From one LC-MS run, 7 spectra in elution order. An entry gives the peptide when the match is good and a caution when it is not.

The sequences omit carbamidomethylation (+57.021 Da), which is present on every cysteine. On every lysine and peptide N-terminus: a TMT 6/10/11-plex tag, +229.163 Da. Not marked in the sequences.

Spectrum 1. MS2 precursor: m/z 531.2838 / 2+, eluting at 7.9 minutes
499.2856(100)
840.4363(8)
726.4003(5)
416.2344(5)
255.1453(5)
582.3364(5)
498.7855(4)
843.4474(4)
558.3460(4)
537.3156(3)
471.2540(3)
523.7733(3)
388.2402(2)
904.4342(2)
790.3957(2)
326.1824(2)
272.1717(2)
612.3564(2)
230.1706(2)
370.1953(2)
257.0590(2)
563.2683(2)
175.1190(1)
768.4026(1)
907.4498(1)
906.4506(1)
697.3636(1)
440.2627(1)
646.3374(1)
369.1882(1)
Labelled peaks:
499.2856 → prec-CH4SO^2
726.4003 → b5-CH4SO
416.2344 → b2
255.1453 → y2-NH3
582.3364 → y5-CH4SO
388.2402 → a2
790.3957 → b5
272.1717 → y2
612.3564 → b4-CH4SO
230.1706 → tag ion
563.2683 → b3
175.1190 → y1
697.3636 → y6-CH4SO
646.3374 → y5
369.1882 → y3-NH3
ID: ADM[Oxidation]INPR
Probability correct: 80%

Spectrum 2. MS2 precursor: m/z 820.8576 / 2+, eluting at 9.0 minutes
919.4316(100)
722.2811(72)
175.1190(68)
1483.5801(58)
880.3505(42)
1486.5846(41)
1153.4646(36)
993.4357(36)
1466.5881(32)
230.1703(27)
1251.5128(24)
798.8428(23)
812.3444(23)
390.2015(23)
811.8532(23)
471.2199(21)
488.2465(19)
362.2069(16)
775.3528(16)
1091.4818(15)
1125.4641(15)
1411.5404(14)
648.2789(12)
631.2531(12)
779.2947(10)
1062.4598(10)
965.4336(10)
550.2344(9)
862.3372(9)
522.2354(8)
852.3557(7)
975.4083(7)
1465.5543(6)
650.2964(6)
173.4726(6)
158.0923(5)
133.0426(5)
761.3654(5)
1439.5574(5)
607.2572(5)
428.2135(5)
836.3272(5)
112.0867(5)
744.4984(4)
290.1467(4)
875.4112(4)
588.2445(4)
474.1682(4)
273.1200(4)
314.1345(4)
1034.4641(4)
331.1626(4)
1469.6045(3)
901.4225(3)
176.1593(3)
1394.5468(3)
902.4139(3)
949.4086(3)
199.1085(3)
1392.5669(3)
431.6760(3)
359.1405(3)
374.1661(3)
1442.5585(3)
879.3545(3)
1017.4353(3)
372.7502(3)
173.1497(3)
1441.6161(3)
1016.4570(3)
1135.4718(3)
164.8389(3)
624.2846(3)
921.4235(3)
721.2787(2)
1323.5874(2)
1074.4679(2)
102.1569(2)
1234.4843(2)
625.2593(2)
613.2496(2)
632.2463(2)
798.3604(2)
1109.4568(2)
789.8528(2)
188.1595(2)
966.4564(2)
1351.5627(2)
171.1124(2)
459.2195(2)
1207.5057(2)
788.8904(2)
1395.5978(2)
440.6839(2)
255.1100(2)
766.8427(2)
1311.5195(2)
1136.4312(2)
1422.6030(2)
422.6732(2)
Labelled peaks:
919.4316 → y8
722.2811 → b4
175.1190 → y1
880.3505 → b6
1153.4646 → b8
993.4357 → b7
1466.5881 → b11
230.1703 → tag ion
1251.5128 → y11
812.3444 → prec-NH3^2
390.2015 → b1
811.8532 → prec-H2O^2
471.2199 → y4-NH3
488.2465 → y4
362.2069 → a1
1091.4818 → y10
1125.4641 → a8
648.2789 → y5
631.2531 → y5-NH3
965.4336 → a7
550.2344 → b2
862.3372 → b6-H2O
522.2354 → a2
852.3557 → a6
158.0923 → y1-NH3
133.0426 → imm(C(cam))
761.3654 → y6
607.2572 → b3
112.0867 → imm(R-NH3)
290.1467 → y2
474.1682 → internal-CPTD
273.1200 → y2-NH3
314.1345 → internal-PTD
1034.4641 → y9
901.4225 → y8-H2O
199.1085 → internal-PT
359.1405 → internal-CPT
374.1661 → y3-NH3
1017.4353 → y9-NH3
1016.4570 → y9-H2O
1234.4843 → y11-NH3
1351.5627 → b10
171.1124 → internal-PT-CO
ID: CCGDGTICPTDR
Probability correct: 99%
From protein: Uncharacterized protein (CHLRE_17g737300v5, A0A2K3CRH3)

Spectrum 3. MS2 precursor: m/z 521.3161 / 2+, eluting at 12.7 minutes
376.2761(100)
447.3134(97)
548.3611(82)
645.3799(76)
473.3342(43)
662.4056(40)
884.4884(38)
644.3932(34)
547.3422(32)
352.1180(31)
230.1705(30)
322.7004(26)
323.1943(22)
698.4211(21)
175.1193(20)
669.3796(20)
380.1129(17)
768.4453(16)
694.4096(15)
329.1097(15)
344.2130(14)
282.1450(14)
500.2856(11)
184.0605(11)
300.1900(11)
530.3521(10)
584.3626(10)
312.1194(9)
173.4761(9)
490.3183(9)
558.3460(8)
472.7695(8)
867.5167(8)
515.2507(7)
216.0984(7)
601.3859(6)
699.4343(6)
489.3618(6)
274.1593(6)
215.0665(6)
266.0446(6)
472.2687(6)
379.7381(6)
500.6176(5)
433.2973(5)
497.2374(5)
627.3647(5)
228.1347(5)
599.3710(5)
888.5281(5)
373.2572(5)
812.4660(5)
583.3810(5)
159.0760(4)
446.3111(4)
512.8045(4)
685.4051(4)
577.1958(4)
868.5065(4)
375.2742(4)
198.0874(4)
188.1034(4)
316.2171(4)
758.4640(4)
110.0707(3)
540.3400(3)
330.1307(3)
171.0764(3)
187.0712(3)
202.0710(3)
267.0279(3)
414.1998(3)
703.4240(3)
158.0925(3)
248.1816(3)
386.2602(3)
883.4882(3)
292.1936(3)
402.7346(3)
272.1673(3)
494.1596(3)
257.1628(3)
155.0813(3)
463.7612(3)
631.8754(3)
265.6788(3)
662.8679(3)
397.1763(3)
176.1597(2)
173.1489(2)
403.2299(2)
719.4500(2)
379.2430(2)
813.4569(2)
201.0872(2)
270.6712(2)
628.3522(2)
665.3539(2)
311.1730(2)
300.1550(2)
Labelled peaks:
230.1705 → tag ion
698.4211 → y6
175.1193 → y1
669.3796 → b4
768.4453 → b5
344.2130 → b1
867.5167 → b6
373.2572 → y3
512.8045 → prec-NH3^2
316.2171 → a1
540.3400 → b3
158.0925 → y1-NH3
257.1628 → y2-NH3
ID: NPVEVVR
Probability correct: 50%

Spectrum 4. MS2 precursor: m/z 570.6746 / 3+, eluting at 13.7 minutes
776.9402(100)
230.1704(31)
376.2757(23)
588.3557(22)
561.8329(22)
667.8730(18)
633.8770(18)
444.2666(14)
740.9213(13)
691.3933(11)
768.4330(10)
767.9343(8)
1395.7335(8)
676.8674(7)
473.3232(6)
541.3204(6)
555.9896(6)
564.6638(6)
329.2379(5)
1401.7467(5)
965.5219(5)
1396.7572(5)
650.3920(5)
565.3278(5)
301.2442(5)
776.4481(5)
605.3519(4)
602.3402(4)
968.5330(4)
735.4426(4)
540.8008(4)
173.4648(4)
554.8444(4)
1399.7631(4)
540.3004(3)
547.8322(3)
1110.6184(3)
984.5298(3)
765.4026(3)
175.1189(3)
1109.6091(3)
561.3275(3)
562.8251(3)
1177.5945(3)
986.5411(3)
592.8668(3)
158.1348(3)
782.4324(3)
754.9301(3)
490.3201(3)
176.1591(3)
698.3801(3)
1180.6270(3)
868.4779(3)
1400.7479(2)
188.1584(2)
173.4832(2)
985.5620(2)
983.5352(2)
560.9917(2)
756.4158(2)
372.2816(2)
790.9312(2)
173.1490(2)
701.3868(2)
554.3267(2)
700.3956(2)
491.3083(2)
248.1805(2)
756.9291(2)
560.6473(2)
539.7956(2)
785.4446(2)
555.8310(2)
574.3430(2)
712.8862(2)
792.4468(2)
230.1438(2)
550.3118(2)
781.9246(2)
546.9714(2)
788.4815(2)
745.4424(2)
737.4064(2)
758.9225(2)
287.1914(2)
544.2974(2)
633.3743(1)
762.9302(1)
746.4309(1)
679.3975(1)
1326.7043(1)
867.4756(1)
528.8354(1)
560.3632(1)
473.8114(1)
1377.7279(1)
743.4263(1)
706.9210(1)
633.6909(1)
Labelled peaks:
230.1704 → tag ion
376.2757 → y1
588.3557 → y3
561.8329 → b6^2
667.8730 → b8^2
633.8770 → y7^2
444.2666 → b2
691.3933 → y8^2
564.6638 → prec-H2O^3
329.2379 → b1
301.2442 → a1
602.3402 → b4
554.8444 → y5^2
765.4026 → b5
491.3083 → y2
574.3430 → a4
737.4064 → a5
679.3975 → internal-GTYK
ID: VDGTYKPDK
Probability correct: 90%
From protein: RRM domain-containing protein (CHLRE_13g566700v5, A0A2K3CZB9)

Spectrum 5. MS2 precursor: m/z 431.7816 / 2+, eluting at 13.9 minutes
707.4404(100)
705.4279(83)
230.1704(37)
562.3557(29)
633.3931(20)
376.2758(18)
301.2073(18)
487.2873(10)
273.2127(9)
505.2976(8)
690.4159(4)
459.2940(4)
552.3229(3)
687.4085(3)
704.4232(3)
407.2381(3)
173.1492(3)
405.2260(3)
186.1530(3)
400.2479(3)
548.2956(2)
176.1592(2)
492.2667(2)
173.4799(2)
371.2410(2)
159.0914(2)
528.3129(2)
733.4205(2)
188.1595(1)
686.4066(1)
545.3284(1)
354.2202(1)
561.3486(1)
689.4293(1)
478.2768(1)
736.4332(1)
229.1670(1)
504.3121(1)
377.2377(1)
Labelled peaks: none made
ID: no reliable match

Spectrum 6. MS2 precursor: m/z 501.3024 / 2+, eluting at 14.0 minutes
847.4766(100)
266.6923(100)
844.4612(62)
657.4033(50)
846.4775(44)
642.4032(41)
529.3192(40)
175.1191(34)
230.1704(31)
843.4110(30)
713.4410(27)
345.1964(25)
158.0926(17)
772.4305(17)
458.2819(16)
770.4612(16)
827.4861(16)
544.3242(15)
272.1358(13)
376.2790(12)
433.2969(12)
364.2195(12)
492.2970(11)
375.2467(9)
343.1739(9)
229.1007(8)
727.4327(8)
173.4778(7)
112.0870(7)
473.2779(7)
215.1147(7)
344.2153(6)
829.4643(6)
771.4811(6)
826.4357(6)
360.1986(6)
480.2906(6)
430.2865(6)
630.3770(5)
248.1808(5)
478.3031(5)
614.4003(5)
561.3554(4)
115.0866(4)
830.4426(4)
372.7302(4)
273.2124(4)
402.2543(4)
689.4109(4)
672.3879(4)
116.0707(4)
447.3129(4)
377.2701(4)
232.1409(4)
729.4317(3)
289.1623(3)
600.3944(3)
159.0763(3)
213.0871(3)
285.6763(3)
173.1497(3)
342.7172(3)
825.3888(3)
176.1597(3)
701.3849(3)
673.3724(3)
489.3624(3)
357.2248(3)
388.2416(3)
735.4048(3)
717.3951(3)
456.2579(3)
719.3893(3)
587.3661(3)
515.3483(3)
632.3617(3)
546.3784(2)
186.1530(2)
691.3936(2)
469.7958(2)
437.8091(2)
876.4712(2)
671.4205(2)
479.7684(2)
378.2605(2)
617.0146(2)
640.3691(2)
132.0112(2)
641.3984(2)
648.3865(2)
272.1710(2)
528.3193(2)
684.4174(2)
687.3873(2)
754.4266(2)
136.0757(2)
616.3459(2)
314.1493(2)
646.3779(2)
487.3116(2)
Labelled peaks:
657.4033 → y7
642.4032 → b4
529.3192 → b3
175.1191 → y1
230.1704 → tag ion
713.4410 → b5
345.1964 → b1
158.0926 → y1-NH3
458.2819 → b2
770.4612 → b6
827.4861 → b7
544.3242 → y6
272.1358 → y3-NH3
492.2970 → prec-H2O^2
343.1739 → y4-NH3
112.0870 → imm(R-NH3)
215.1147 → y2-NH3
360.1986 → y4
430.2865 → a2
232.1409 → y2
289.1623 → y3
456.2579 → y5-NH3
ID: DLALAGGR
Probability correct: 95%

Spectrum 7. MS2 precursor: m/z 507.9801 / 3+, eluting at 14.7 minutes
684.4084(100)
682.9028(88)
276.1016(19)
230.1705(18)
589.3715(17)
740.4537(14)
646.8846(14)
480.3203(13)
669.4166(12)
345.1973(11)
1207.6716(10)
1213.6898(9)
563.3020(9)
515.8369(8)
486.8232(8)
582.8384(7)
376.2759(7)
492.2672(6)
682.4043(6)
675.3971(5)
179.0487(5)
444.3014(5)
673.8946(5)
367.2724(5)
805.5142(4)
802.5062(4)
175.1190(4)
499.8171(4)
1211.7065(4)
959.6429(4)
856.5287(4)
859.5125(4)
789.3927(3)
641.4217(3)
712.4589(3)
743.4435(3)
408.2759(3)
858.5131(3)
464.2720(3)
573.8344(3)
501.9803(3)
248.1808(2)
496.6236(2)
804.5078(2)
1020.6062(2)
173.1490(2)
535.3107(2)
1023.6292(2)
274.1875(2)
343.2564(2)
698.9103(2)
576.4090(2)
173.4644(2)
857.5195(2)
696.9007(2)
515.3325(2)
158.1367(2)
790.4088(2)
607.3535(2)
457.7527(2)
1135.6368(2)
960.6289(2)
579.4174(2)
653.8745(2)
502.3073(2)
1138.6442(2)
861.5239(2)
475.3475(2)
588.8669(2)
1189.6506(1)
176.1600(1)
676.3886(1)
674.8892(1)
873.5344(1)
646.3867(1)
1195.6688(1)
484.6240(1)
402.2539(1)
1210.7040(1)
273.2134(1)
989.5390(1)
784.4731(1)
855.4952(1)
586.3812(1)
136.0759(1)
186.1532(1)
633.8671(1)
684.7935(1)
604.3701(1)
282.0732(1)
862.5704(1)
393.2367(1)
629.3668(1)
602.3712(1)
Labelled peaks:
230.1705 → tag ion
589.3715 → y6^2
480.3203 → y4^2
345.1973 → b1
563.3020 → b3
515.8369 → y5^2
376.2759 → y1
492.2672 → b2
367.2724 → y2^2
959.6429 → y4
789.3927 → b5
464.2720 → a2
573.8344 → b6^2
501.9803 → prec-H2O^3
535.3107 → a3
502.3073 → prec-NH3^3
862.5704 → y3
ID: DFAPEKK
Probability correct: 90%
From protein: peptidylprolyl isomerase (CHLRE_03g189800v5, A8IRU6)

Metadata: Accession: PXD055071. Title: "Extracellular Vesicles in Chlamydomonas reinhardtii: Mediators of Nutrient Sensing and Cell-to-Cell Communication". Taxonomy: Chlamydomonas reinhardtii. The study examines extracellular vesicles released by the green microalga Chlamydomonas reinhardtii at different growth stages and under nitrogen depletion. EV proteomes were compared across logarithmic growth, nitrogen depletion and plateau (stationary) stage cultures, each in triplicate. Conditions of this sample: material: extracellular vesicles from culture medium. The digest was prepared with trypsin. Spectra from Orbitrap Fusion, fragmentation method HCD.